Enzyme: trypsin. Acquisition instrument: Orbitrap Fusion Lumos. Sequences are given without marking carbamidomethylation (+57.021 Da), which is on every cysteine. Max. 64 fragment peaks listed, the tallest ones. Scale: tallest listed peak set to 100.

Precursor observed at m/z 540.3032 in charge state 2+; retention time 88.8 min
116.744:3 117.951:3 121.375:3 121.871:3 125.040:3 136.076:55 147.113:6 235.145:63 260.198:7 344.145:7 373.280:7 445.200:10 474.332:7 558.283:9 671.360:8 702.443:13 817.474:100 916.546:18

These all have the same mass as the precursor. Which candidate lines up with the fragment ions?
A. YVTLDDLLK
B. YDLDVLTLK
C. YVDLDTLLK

Option C, YVDLDTLLK. Matched b and y ions per candidate: 5 for A, 4 for B and 7 for C.

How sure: firm, 99%
Fragment ions: 147.113 is y1; 260.198 is y2; 373.280 is y3; 474.332 is y4; 702.443 is y6; 817.474 is y7; 916.546 is y8; 235.145 is a2; 344.145 is internal-DLD; 136.076 is imm. Y